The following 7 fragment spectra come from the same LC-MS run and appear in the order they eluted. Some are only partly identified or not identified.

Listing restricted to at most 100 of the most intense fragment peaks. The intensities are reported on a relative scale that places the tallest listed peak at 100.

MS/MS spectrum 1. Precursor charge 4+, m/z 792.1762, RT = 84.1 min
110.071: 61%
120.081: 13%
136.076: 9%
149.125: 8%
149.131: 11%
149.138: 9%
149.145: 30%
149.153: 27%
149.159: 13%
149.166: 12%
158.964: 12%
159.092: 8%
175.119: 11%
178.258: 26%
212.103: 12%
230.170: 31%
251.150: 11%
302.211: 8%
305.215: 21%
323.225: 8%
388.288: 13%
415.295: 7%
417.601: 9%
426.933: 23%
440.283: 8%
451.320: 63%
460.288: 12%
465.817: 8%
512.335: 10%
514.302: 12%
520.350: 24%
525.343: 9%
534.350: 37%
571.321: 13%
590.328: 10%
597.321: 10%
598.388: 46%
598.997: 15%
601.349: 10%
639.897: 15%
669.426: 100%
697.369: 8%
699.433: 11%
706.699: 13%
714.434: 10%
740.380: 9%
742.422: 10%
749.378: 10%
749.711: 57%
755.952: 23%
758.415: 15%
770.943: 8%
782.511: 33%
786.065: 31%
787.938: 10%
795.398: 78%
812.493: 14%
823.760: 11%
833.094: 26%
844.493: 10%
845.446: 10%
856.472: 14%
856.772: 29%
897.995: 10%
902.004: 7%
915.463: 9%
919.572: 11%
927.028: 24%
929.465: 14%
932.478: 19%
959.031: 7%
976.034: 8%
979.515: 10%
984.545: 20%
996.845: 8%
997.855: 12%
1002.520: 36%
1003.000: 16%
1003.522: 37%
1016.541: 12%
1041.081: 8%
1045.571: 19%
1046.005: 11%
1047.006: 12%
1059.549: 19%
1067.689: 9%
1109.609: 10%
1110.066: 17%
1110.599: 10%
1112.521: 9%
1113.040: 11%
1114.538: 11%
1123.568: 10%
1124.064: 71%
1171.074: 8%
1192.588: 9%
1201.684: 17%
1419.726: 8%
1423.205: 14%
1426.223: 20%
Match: [+304.2071]-YETEK[+304.2071]NNGAGYFLEHLAFK[+304.2071] + a sodium ion in place of a proton (+21.982 Da) (site open) (prob. 90%)
Annotation:
m/z 451.320: y(1)
m/z 598.388: y(2)
m/z 669.426: y(3)
m/z 782.511: y(4)
m/z 919.572: y(5)
m/z 460.288: y(5)²⁺
m/z 597.321: b(2)
m/z 929.465: b(11)²⁺
m/z 1003.000: b(12)²⁺
m/z 1059.549: b(13)²⁺
m/z 1124.064: b(14)²⁺
m/z 1192.588: b(15)²⁺
m/z 795.398: b(15)³⁺
m/z 833.094: b(16)³⁺
m/z 856.772: b(17)³⁺
m/z 440.283: a(1)
m/z 110.071: immonium H
m/z 120.081: immonium F
m/z 136.076: immonium Y
m/z 305.215: tag ion

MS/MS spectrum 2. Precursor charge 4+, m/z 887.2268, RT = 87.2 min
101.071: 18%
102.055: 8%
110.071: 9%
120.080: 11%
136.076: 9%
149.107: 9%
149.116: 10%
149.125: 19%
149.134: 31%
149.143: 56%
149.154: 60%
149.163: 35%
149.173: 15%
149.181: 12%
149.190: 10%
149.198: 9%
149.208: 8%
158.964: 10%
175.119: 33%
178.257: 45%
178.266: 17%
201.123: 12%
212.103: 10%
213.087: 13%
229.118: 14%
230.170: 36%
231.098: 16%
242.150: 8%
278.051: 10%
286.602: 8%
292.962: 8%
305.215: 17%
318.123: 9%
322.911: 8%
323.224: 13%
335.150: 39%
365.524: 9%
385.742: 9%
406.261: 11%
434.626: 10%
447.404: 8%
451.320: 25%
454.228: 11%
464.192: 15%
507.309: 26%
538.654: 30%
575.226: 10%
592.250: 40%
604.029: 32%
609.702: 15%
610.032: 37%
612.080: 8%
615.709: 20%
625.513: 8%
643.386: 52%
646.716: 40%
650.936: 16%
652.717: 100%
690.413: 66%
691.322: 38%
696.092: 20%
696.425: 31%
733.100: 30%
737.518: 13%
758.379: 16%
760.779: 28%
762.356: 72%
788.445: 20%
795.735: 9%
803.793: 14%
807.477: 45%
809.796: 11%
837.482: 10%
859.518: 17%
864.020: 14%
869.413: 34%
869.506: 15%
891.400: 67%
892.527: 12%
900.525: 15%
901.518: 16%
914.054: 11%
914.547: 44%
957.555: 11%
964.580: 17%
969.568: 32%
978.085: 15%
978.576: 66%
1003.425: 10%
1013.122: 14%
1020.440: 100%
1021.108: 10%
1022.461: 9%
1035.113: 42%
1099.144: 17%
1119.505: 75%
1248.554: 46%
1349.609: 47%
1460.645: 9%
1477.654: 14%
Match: [+304.2071]-K[+304.2071]K[+304.2071]MESD[-18.0106]LTQLQTEVEEAVQEC[+57.0215]R (prob. 45%) or [+304.2071]-K[+304.2071]K[+304.2071]MES[-18.0106]DLTQLQTEVEEAVQEC[+57.0215]R (prob. 20%) or [+304.2071]-K[+304.2071]K[+304.2071]ME[-18.0106]SDLTQLQTEVEEAVQEC[+57.0215]R (prob. 20%)
Annotation for the leading candidate:
m/z 175.119: y(1)
m/z 335.150: y(2)
m/z 464.192: y(3)
m/z 592.250: y(4)
m/z 691.322: y(5)
m/z 762.356: y(6)
m/z 891.400: y(7)
m/z 1020.440: y(8)
m/z 1119.505: y(9)
m/z 1248.554: y(10)
m/z 1349.609: y(11)
m/z 1477.654: y(12)
m/z 737.518: b(1)
m/z 650.936: b(3)²⁺
m/z 807.477: b(6)²⁺
m/z 538.654: b(6)³⁺
m/z 864.020: b(7)²⁺
m/z 914.547: b(8)²⁺
m/z 610.032: b(8)³⁺
m/z 978.576: b(9)²⁺
m/z 652.717: b(9)³⁺
m/z 1035.113: b(10)²⁺
m/z 690.413: b(10)³⁺
m/z 1099.144: b(11)²⁺
m/z 733.100: b(11)³⁺
m/z 809.796: b(13)³⁺
m/z 318.123: y(2)-NH3
m/z 575.226: y(4)-NH3
m/z 1460.645: y(12)-NH3
m/z 969.568: b(9)-H2O²⁺
m/z 201.123: EV-CO internal
m/z 213.087: TE-H2O internal
m/z 229.118: EV internal
m/z 231.098: TE internal
m/z 242.150: QL internal
m/z 101.071: immonium Q
m/z 102.055: immonium E
m/z 305.215: tag ion

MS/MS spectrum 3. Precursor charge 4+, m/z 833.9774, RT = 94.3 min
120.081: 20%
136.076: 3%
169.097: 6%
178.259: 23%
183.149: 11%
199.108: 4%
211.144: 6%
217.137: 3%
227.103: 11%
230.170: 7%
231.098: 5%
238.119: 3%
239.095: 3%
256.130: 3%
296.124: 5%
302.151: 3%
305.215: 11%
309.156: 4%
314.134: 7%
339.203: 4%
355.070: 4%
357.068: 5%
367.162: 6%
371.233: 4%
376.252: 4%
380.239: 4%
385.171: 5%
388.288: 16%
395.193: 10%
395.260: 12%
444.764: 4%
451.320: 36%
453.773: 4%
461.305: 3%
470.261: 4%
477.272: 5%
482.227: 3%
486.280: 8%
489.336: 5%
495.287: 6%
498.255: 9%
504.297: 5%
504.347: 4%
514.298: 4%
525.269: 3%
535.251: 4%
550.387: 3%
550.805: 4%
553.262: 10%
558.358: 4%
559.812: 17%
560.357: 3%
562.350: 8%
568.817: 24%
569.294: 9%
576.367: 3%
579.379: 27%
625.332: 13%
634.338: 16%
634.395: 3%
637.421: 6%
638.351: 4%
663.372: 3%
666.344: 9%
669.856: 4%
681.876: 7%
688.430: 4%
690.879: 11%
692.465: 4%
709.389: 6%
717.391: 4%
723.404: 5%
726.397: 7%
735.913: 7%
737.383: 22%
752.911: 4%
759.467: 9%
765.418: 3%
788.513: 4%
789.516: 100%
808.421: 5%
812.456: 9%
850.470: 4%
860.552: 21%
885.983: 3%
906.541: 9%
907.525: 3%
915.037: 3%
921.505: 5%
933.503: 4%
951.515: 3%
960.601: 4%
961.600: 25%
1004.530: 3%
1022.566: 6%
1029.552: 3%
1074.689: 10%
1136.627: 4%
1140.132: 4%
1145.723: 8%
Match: [+304.2071]-KGPTAFTEMLAAPAPESALAITAPIQK[+304.2071] (prob. 75%) or K[+304.2071]GPTAFTEMLAAPAPESALAITAPIQK[+304.2071] (prob. 20%)
Annotation for the leading candidate:
m/z 451.320: y(1)
m/z 579.379: y(2)
m/z 692.465: y(3)
m/z 789.516: y(4)
m/z 395.260: y(4)²⁺
m/z 860.552: y(5)
m/z 961.600: y(6)
m/z 1074.689: y(7)
m/z 1145.723: y(8)
m/z 688.430: b(4)
m/z 759.467: b(5)
m/z 380.239: b(5)²⁺
m/z 906.541: b(6)
m/z 453.773: b(6)²⁺
m/z 504.297: b(7)²⁺
m/z 1136.627: b(8)
m/z 568.817: b(8)²⁺
m/z 634.338: b(9)²⁺
m/z 690.879: b(10)²⁺
m/z 726.397: b(11)²⁺
m/z 562.350: y(2)-NH3
m/z 371.233: b(5)-H2O²⁺
m/z 444.764: b(6)-H2O²⁺
m/z 495.287: b(7)-H2O²⁺
m/z 559.812: b(8)-H2O²⁺
m/z 625.332: b(9)-H2O²⁺
m/z 681.876: b(10)-H2O²⁺
m/z 717.391: b(11)-H2O²⁺
m/z 752.911: b(12)-H2O²⁺
m/z 885.983: b(15)-NH3²⁺
m/z 169.097: AP internal
m/z 183.149: PI-CO internal
m/z 199.108: PT internal
m/z 211.144: PI internal
m/z 227.103: PE internal
m/z 231.098: TE internal
m/z 238.119: GPT-H2O internal
m/z 256.130: GPT internal
m/z 296.124: PES-H2O internal
m/z 314.134: PES internal
m/z 339.203: PIQ internal
m/z 385.171: APES internal
m/z 395.193: PAPE internal
m/z 482.227: PAPES internal
m/z 498.255: PESAL internal
m/z 553.262: PAPESA internal
m/z 569.294: PESALA internal
m/z 120.081: immonium F
m/z 305.215: tag ion

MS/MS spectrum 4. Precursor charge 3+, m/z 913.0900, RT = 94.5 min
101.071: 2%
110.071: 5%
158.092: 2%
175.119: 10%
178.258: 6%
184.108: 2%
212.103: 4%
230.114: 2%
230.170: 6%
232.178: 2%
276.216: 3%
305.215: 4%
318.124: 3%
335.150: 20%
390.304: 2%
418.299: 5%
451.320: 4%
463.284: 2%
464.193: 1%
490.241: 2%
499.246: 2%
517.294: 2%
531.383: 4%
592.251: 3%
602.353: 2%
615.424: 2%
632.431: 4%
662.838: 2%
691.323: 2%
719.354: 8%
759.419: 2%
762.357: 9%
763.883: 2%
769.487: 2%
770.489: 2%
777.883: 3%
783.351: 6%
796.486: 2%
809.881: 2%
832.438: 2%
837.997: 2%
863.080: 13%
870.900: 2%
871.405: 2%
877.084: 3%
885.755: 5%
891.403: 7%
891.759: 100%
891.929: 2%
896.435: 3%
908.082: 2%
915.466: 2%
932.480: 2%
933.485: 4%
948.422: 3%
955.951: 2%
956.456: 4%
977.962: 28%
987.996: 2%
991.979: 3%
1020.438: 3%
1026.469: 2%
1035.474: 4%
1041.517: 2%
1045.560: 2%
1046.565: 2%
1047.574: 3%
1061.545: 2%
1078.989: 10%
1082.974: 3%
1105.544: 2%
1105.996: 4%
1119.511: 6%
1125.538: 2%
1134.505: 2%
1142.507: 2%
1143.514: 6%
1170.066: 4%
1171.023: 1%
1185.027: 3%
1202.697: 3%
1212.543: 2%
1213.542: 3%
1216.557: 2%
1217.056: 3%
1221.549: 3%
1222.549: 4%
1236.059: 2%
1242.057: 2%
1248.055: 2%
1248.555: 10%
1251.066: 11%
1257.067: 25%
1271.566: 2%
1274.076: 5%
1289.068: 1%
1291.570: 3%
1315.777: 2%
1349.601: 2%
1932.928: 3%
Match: not identified

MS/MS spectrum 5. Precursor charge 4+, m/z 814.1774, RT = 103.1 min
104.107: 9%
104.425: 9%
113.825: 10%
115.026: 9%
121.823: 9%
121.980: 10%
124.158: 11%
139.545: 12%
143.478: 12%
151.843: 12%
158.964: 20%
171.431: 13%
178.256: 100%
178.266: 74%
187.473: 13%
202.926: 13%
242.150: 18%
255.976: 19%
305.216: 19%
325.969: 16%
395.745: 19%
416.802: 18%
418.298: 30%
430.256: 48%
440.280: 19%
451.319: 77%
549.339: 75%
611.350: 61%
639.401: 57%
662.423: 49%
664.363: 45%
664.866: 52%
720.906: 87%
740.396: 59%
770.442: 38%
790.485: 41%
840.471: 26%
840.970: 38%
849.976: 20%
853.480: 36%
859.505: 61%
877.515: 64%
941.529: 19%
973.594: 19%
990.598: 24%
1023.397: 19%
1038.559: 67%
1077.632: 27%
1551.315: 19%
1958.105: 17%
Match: [+304.2071]-LMLQSISPSDAGEYTAM[+15.9949]VGQLEC[+57.0215]K[+304.2071] selected as M+1 (prob. 80%) or [+304.2071]-LMLQSISP[+15.9949]SDAGEYTAMVGQLEC[+57.0215]K[+304.2071] selected as M+1 (prob. 10%)
Annotation for the leading candidate:
m/z 451.319: y(1)
m/z 611.350: y(2)
m/z 740.396: y(3)
m/z 853.480: y(4)
m/z 1038.559: y(6)
m/z 418.298: b(1)
m/z 549.339: b(2)
m/z 662.423: b(3)
m/z 790.485: b(4)
m/z 877.515: b(5)
m/z 990.598: b(6)
m/z 1077.632: b(7)
m/z 859.505: b(5)-H2O
m/z 242.150: LQ internal
m/z 305.216: tag ion

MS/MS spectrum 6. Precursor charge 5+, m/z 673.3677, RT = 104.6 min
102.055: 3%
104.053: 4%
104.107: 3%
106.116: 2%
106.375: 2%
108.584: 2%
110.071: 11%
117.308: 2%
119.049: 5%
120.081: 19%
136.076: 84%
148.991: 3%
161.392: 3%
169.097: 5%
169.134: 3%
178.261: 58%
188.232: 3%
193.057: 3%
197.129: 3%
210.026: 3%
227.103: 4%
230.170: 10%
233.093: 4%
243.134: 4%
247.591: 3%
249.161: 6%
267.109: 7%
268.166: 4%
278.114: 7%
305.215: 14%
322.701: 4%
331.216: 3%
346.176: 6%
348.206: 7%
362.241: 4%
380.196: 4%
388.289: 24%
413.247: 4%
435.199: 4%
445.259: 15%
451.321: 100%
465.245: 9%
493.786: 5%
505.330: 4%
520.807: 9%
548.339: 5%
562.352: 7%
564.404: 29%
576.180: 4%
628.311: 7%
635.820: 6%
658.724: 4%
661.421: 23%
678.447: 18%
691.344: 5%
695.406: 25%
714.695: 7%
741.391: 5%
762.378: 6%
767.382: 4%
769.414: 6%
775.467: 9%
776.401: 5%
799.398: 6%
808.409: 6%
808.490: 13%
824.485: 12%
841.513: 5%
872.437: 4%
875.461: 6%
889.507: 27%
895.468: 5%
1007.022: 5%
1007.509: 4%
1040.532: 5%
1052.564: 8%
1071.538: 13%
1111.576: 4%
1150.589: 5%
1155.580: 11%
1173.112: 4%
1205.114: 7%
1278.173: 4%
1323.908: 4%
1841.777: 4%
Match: FDK[+304.2071]IEDM[+15.9949]AMLTFLHEPAVLYNLK[+304.2071] (prob. 90%) or FDK[+304.2071]IEDMAM[+15.9949]LTFLHEPAVLYNLK[+304.2071] (prob. 5%)
Modifications: a TMTpro tag on K3, oxidation on M7 and a TMTpro tag on K23
Annotation for the leading candidate:
m/z 451.321: y(1)
m/z 564.404: y(2)
m/z 678.447: y(3)
m/z 841.513: y(4)
m/z 1278.173: y(19)²⁺
m/z 695.406: b(3)
m/z 348.206: b(3)²⁺
m/z 808.490: b(4)
m/z 1052.564: b(6)
m/z 635.820: b(8)²⁺
m/z 808.409: b(11)²⁺
m/z 1007.022: b(14)²⁺
m/z 1071.538: b(15)²⁺
m/z 714.695: b(15)³⁺
m/z 1155.580: b(17)²⁺
m/z 1205.114: b(18)²⁺
m/z 661.421: y(3)-NH3
m/z 331.216: y(3)-NH3²⁺
m/z 824.485: y(4)-NH3
m/z 799.398: b(11)-H2O²⁺
m/z 169.097: PA internal
m/z 227.103: EP internal
m/z 243.134: IE internal
m/z 267.109: HE internal
m/z 268.166: PAV internal
m/z 278.114: YN internal
m/z 380.196: LHE internal
m/z 435.199: HEPA internal
m/z 548.339: DK[+304.2071] internal
m/z 102.055: immonium E
m/z 104.053: immonium M
m/z 110.071: immonium H
m/z 120.081: immonium F
m/z 136.076: immonium Y
m/z 305.215: tag ion

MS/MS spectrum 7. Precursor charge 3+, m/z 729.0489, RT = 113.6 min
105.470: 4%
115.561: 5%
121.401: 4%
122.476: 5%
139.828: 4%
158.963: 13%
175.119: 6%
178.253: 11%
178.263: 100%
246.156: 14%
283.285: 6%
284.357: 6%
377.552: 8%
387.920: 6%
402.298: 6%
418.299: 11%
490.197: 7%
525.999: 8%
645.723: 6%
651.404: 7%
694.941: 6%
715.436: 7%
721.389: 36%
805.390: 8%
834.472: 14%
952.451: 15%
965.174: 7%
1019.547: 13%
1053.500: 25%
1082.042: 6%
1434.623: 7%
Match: [+304.2071]-LMGDLGQLTFLEW[+15.9949]DAR (prob. 70%)
Annotation:
m/z 175.119: y(1)
m/z 246.156: y(2)
m/z 805.390: y(6)
m/z 952.451: y(7)
m/z 1053.500: y(8)
m/z 418.299: b(1)
m/z 721.389: b(4)
m/z 834.472: b(5)
m/z 1019.547: b(7)

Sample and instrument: Organism(s): Mus musculus. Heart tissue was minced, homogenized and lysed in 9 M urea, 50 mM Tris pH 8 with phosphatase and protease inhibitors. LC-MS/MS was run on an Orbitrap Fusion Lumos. enzyme=trypsin. The instrument was Orbitrap Fusion Lumos, and the fragmentation method was HCD.